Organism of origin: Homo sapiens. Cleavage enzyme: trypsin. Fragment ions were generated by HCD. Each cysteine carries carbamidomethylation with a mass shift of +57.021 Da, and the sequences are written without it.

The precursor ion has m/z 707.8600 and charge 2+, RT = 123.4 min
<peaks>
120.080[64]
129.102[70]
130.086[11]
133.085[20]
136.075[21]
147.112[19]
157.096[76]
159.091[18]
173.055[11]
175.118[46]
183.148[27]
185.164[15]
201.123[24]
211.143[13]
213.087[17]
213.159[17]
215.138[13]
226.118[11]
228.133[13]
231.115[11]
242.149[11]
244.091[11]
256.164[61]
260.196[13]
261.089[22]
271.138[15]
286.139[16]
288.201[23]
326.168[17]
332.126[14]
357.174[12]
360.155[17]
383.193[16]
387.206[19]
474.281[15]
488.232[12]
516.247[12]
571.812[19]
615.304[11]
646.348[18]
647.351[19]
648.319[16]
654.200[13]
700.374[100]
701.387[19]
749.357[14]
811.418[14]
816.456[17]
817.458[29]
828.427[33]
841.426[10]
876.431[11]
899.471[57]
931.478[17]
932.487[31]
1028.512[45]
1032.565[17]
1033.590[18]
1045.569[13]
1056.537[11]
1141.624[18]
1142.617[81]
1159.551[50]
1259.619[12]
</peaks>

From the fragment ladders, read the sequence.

Neutral mass 1413.705 Da (precursor m/z 707.8600, 2+).

With water plus a proton (19.018) as the starting point, the y ladder from the C-terminus reads:
y1 175.118: +156.100 = R
y2 288.201: +113.083 = L/I
y3 474.281: +186.080 = W
y5 700.374: +226.093 = a gap, perhaps E + P
y6 828.427: +128.053 = Q
y7 899.471: +71.044 = A
y8 1028.512: +129.041 = E
y9 1159.551: +131.039 = M
From the last y ion up to MH+: 255.16 = a gap, perhaps R + V

b ladder from the N-terminus, baseline proton = 1.007:
b? 157.096: +156.089 = a gap, perhaps R, or G + V
b? 256.164: +99.068 = V
b? 387.206: +131.042 = M
b? 516.247: +129.041 = E

Together the steps give <gap 156.089>VMEAQ<gap 226.093>WLR, with each open stretch written as its mass. Mass does not tell L from I, so L stands for either.

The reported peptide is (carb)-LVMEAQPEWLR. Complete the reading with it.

- (carb)-L: calculated 156.090, observed 156.089
- PE: calculated 226.095, observed 226.093
Whole peptide: calculated 1413.707 Da, measured 1413.705.

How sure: very strong, 99%
Identified fragments:
129.10 a1
157.10 b1
159.09 imm W
175.12 y1
226.12 int(QP)
231.12 int(VM)
256.16 b2
261.09 int(ME)
288.20 y2
332.13 int(MEA)
360.16 int(VME)
387.21 b3
474.28 y3
516.25 b4
700.37 y5
828.43 y6
899.47 y7
1028.51 y8
1159.55 y9